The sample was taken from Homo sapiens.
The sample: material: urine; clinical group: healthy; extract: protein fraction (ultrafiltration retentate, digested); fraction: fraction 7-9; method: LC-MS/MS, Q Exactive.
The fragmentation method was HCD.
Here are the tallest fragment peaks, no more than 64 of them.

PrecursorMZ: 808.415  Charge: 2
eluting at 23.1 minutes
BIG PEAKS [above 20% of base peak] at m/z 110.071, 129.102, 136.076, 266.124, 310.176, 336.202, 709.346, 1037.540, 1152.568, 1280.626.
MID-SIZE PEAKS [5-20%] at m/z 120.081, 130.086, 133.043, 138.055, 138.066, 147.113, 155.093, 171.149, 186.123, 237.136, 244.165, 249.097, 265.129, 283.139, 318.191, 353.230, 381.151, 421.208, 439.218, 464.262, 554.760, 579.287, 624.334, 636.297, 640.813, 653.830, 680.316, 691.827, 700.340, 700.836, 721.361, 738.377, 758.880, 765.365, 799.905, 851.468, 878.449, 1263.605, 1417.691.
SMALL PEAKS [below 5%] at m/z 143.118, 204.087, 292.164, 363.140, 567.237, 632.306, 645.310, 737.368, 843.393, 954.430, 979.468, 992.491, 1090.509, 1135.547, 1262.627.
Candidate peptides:
1. VVHQDWLNGKEYK [0.99]
Formula: C74H110N20O21
Theoretical neutral mass: 1614.8154 Da
Intensity explained: 83%
Bond coverage: 11 of 12
Protein match: Immunoglobulin heavy constant gamma 2 (IGHG2, P01859)
Residues: 187-199
Observed mass: 1614.815 Da
Stretches of unproven order: G9-K10
Labelled peaks:
mz,ion
147.113,y1
310.176,y2
439.218,y3
624.334,y5
738.377,y6
851.468,y7
1037.540,y8
1152.568,y9
1280.626,y10
640.813,y10 2+
1417.691,y11
709.346,y11 2+
758.880,y12 2+
336.202,b3
464.262,b4
579.287,b5
765.365,b6
878.449,b7
992.491,b8
653.830,b11 2+
129.102,y1-H2O
130.086,y1-NH3
292.164,y2-H2O
421.208,y3-H2O
1135.547,y9-NH3
1263.605,y10-NH3
632.306,y10-NH3 2+
700.340,y11-H2O 2+
700.836,y11-NH3 2+
318.191,b3-H2O
645.310,b11-NH3 2+
171.149,a2
737.368,a6
799.905,precursor-NH3 2+
186.123,internal GK
237.136,internal VH
266.124,internal HQ
381.151,internal HQD
110.071,H immonium
136.076,Y immonium